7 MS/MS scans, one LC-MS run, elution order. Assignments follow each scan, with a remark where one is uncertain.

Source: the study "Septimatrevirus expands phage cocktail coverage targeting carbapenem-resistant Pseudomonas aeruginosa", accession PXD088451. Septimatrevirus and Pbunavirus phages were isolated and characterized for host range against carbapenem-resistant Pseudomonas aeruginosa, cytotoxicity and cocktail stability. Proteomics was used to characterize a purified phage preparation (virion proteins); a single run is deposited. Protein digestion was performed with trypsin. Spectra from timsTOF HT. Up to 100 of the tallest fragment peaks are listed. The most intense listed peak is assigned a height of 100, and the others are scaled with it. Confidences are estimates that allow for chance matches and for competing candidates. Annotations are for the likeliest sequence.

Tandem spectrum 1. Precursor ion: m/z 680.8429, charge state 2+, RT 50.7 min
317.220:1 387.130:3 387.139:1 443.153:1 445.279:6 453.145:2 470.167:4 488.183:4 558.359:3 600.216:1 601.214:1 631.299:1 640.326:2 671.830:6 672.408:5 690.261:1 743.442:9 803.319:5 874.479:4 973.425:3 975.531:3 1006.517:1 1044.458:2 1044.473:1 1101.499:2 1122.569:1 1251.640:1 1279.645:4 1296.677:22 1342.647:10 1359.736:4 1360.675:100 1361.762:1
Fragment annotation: nothing assigned
Assignment: not identified
Measured neutral mass: 1359.671 Da

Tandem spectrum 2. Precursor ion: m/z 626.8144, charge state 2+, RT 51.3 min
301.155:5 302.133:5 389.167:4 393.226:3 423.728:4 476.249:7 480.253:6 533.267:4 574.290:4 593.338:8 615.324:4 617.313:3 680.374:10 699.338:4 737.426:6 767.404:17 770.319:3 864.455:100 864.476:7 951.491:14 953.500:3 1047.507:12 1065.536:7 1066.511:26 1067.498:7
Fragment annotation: 393.226 is y3; 480.253 is y4; 593.338 is y5; 680.374 is y6; 767.404 is y7; 864.455 is y8; 951.491 is y9; 476.249 is y9++; 1066.511 is y10; 302.133 is b3; 389.167 is b4; 423.728 is y8-H2O++; 574.290 is y11-H2O++
Assignment: SVN[+0.9840]SPSSISFAR (prob. 90%)
Precursor error: +3.8 ppm
Measured neutral mass: 1251.614 Da
Order not fixed by the main ion series: S1-V2, F10-R12

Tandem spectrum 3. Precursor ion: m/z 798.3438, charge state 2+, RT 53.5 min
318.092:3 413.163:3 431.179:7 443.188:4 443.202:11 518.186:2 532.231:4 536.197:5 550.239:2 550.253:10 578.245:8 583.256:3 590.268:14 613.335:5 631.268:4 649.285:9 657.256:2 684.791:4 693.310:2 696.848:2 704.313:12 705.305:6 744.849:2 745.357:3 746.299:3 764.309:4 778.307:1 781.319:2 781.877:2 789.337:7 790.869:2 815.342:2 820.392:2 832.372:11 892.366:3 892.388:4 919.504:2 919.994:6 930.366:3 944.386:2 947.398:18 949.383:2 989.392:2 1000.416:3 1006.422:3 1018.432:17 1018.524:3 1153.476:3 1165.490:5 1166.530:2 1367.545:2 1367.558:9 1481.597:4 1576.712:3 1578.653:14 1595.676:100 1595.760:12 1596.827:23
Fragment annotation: 443.202 is y4; 590.268 is y5; 704.313 is y6; 832.372 is y7; 947.398 is y8; 1018.432 is y9; 1165.490 is y10; 583.256 is y10++; 1367.558 is y12; 431.179 is b4; 578.245 is b5; 649.285 is b6; 764.309 is b7; 892.366 is b8; 1006.422 is b9; 1153.476 is b10; 815.342 is y7-NH3; 930.366 is y8-NH3; 1000.416 is y9-H2O; 413.163 is b4-H2O; 631.268 is b6-H2O; 746.299 is b7-H2O; 989.392 is b9-NH3; 550.253 is a5; 789.337 is precursor-H2O++; 1595.676 is precursor; 318.092 is int. DSD
Assignment: LDSDFADQNFN[-17.0265]GNR (prob. 35%) / LDSDFADQNFNGN[-17.0265]R (prob. 35%)
Measured neutral mass: 1594.673 Da

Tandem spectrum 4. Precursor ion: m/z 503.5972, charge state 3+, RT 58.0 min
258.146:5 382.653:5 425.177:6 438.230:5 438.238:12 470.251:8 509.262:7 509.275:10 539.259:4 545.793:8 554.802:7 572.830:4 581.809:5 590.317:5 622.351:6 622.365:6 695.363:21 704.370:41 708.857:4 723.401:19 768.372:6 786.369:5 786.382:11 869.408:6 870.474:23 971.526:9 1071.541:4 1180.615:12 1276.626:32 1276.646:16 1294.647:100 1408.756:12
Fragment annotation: 438.238 is y3; 509.275 is y4; 622.351 is y5; 723.401 is y6; 870.474 is y7; 971.526 is y8; 554.802 is y9++; 590.317 is y10++; 1294.647 is y11; 704.370 is y12++; 786.382 is b7; 1071.541 is b10; 258.146 is y2-NH3; 545.793 is y9-H2O++; 581.809 is y10-NH3++; 1276.626 is y11-H2O; 695.363 is y12-H2O++; 768.372 is b7-H2O; 869.408 is b8-H2O; 425.177 is int. DAHT
Assignment: TLDAHTFTLAYQK (prob. 99%)
Precursor error: +1.8 ppm
Measured neutral mass: 1507.770 Da
Order not fixed by the main ion series: Y11-K13

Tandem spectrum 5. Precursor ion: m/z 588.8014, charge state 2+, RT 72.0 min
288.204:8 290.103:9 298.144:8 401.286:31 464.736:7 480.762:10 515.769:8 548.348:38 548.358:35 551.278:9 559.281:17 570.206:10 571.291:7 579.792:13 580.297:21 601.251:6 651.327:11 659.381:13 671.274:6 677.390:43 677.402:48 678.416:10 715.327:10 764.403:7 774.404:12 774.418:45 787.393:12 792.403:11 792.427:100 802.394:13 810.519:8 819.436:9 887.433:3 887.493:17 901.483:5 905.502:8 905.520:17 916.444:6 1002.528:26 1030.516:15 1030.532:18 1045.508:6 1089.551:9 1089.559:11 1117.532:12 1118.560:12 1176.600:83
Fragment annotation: 288.204 is y2; 401.286 is y3; 548.358 is y4; 677.402 is y5; 774.418 is y6; 887.493 is y7; 1002.528 is y8; 1089.559 is y9; 290.103 is b3; 659.381 is y5-H2O; 579.792 is precursor-H2O++; 580.297 is precursor-NH3++
Assignment: SSDLD[-18.0106]EFILR (prob. 50%) / SSD[-18.0106]LDEFILR (prob. 35%)
Measured neutral mass: 1175.588 Da

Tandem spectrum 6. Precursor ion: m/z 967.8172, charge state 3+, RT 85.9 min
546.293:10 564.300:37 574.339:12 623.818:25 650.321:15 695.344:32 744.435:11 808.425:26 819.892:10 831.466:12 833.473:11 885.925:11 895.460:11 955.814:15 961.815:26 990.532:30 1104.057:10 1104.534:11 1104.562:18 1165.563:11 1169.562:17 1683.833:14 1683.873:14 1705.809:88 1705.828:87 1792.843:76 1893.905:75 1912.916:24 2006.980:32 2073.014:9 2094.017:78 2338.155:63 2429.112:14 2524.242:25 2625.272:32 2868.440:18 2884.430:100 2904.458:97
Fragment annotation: 574.339 is y5; 744.435 is y7; 831.466 is y8; 623.818 is y12++; 1705.809 is y16; 1792.843 is y17; 1893.905 is y18; 2006.980 is y19; 2094.017 is y20; 1104.057 is y21++; 2338.155 is y22; 1169.562 is y22++; 2524.242 is y24; 2625.272 is y25; 564.300 is b5; 695.344 is b6; 808.425 is b7; 895.460 is b8; 1912.916 is b17; 2429.112 is b23; 546.293 is b5-H2O; 990.532 is b9-H2O; 961.815 is precursor-H2O+++; 1104.562 is y21++ 13C
Assignment: IYTSVMLSLTSPNPEEQGTSGITNALR + a sodium ion in place of a proton (+21.982 Da) (site open) (prob. 90%)
Measured neutral mass: 2900.430 Da

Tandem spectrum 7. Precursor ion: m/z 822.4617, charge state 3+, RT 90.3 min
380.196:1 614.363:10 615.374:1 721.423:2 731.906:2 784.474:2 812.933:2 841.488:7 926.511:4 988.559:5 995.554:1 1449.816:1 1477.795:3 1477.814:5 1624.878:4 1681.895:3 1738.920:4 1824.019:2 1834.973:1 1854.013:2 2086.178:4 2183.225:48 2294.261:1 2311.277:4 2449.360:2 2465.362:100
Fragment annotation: 614.363 is y5; 784.474 is y7; 841.488 is y8; 988.559 is y9; 731.906 is y13++; 2086.178 is y18; 2183.225 is y19; 2311.277 is y20; 380.196 is b4; 1477.814 is b13; 1624.878 is b14; 812.933 is b14++; 1681.895 is b15; 1738.920 is b16; 926.511 is b17++; 2294.261 is y20-NH3; 1834.973 is b17-NH3; 1449.816 is a13; 2465.362 is precursor; 721.423 is int. PPDILK[+57.0215]
Assignment: GPQPPDILK[+57.0215]PTYIFGGIPLTQR (prob. 35%)
Measured neutral mass: 2464.363 Da